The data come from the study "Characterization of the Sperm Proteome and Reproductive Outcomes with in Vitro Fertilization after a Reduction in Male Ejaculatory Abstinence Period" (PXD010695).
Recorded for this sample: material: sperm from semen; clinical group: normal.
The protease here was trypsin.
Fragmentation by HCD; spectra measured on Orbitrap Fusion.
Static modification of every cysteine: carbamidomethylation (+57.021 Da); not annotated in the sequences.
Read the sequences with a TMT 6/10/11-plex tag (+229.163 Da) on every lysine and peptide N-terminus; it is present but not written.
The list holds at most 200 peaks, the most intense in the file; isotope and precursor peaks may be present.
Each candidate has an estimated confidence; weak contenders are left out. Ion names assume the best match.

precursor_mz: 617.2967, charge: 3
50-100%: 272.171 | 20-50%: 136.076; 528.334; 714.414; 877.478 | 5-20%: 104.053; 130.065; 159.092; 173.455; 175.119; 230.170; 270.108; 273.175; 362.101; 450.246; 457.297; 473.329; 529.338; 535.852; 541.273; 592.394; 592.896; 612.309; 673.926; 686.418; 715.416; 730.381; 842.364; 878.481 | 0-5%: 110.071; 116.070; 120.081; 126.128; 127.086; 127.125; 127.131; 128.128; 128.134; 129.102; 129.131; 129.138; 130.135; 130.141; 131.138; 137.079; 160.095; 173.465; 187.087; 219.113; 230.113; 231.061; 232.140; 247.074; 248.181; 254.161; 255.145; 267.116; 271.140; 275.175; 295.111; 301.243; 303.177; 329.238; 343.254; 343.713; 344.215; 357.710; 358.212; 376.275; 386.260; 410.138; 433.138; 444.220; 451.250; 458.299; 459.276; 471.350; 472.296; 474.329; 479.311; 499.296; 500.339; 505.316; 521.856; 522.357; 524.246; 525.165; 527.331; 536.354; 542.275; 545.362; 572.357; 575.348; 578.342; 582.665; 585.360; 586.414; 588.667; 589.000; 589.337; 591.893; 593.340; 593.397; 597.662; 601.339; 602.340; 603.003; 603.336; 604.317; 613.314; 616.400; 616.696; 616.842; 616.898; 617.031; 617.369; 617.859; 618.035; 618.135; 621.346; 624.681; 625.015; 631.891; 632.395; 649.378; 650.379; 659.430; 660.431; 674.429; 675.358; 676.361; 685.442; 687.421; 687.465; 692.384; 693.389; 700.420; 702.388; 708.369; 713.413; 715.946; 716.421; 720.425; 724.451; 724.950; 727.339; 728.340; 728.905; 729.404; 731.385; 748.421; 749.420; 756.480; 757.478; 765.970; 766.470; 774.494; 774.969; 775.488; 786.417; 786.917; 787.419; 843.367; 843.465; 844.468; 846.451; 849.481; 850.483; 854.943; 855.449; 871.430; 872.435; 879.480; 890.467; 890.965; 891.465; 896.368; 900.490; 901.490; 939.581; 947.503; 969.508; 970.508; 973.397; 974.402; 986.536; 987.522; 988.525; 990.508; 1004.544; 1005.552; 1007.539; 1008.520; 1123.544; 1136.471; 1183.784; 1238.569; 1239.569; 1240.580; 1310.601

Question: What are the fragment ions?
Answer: 175.12: y1 +R, 272.17: y2 +P, 444.22: y4 +GD, 541.27: y5 +P, 271.14: y5++, 612.31: y6 +A, 727.34: y7 +D, 842.36: y8 +D, 973.40: y9 +M, 1136.47: y10 +Y, 329.24: b1 +V, 457.30: b2 +Q, 528.33: b3 +A, 714.41: b4 +W, 877.48: b5 +Y, 1008.52: b6 +M, 1123.54: b7 +D, 1238.57: b8 +D, 254.16: y2-H2O, 255.15: y2-NH3, 524.25: y5-NH3, 990.51: b6-H2O, 301.24: a1, 500.34: a3, 686.42: a4, 849.48: a5, 231.06: internal DD, 247.07: internal MD, 267.12: internal YM-CO, 270.11: internal PGD, 295.11: internal YM, 362.10: internal MDD, 410.14: internal YMD, 433.14: internal MDDA, 525.17: internal YMDD, 104.05: imm(M), 136.08: imm(Y), 159.09: imm(W), 230.17: tag ion, 126.13: tag reporter, 127.13: tag reporter, 127.13: tag reporter, 128.13: tag reporter, 128.13: tag reporter, 129.13: tag reporter, 129.14: tag reporter, 130.14: tag reporter, 130.14: tag reporter, 131.14: tag reporter, 137.08: imm(Y) 13C, 160.10: imm(W) 13C, 273.18: y2 13C, 458.30: b2 13C, 529.34: b3 13C, 542.28: y5 13C, 613.31: y6 13C, 687.42: a4 13C, 715.42: b4 13C, 716.42: b4 13C2, 728.34: y7 13C, 843.37: y8 13C, 850.48: a5 13C, 878.48: b5 13C, 879.48: b5 13C2, 974.40: y9 13C, 1239.57: b8 13C, 1240.58: b8 13C2

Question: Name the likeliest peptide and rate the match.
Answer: VQAWYMDDAPGDPR
ID confidence: high, 99%
Lower-ranked matches: none found
Probably co-isolated: TQLIAHDKEVYDIAFSR, charge 4, m/z 616.85; its peaks: 459.28: b2, 572.36: b3, 593.34: y5, 685.44: b4, 708.37: y6, 756.48: b5, 871.43: y7